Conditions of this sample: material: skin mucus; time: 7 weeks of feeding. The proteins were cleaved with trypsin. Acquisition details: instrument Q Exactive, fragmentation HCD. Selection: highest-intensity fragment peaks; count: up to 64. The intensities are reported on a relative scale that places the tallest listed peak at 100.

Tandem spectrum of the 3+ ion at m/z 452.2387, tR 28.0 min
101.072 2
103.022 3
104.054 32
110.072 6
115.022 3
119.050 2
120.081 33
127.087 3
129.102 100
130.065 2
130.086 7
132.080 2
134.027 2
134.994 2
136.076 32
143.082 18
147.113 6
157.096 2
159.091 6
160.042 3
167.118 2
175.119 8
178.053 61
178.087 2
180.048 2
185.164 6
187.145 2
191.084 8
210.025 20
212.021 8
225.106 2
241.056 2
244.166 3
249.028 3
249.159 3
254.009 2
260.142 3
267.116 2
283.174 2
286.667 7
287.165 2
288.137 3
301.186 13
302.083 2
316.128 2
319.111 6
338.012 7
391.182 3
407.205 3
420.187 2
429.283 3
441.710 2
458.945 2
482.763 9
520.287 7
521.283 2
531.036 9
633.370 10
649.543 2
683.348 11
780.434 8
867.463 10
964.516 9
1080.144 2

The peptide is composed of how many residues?
Length: 12 residues.

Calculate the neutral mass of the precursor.
It comes to 1353.694 Da, via (m/z − 1.00728) × 3.

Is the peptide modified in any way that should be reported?
No reportable modification.

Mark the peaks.
147.113 -> y1, 244.166 -> y2, 301.186 -> y3, 429.283 -> y4, 633.370 -> y6, 780.434 -> y7, 867.463 -> y8, 964.516 -> y9, 482.763 -> y9^2+, 260.142 -> b2, 391.182 -> b3, 288.137 -> b5^2+, 129.102 -> y1-H2O, 130.086 -> y1-NH3, 283.174 -> y3-H2O, 104.054 -> M immonium, 120.081 -> F immonium

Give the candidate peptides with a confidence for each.
MKMPSFGFKGPK
Confidence: high, 99%

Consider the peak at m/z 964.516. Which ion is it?
The peak at m/z 964.516 is the ion y9, which here means the last 9 residues (PSFGFKGPK), charge 1+.

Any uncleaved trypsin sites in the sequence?
The count is 2, after K2 and K9.

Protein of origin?
LOW QUALITY PROTEIN: neuroblast differentiation-associated protein AHNAK (ahnak, A0ABM3FA94), residues 833 to 844; the same sequence is also encoded elsewhere (other genes: 1).